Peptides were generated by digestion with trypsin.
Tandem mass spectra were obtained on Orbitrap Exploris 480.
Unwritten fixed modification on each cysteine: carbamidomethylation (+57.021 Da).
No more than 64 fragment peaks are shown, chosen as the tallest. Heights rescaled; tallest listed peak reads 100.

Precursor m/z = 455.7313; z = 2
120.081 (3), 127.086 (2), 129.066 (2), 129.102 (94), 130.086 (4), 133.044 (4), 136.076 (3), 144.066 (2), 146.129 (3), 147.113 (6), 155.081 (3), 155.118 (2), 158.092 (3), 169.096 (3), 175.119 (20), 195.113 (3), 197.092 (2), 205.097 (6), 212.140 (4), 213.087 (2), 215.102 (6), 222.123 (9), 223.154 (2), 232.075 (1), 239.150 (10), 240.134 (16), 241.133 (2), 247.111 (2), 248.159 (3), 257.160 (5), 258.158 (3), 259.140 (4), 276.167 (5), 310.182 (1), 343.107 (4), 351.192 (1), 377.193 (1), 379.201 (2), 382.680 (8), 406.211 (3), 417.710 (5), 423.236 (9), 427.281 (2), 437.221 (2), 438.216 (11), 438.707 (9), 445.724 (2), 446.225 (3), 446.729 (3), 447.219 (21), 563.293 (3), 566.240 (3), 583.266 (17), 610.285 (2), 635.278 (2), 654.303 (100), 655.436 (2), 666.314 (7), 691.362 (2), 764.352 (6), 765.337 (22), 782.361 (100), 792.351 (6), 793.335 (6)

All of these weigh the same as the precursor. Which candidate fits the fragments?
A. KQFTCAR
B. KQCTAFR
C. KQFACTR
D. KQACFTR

D fits best.

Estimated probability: 99%
Peaks accounted for: y1 at 175.12 | y2 at 276.17 | y3 at 423.24 | y4 at 583.27 | y5 at 654.30 | y6 at 782.36 | b2 at 257.16 | y1-17 at 158.09 | y2-18 at 258.16 | y2-17 at 259.14 | y3-17 at 406.21 | y4-17 at 566.24 | y6-18 at 764.35 | y6-17 at 765.34 | y6-18^2 at 382.68 | b2-18 at 239.15 | b2-17 at 240.13 | prec-18^2 at 446.73 | prec-17^2 at 447.22 | internal-AC at 232.08 | immonium F at 120.08 | immonium C(cam) at 133.04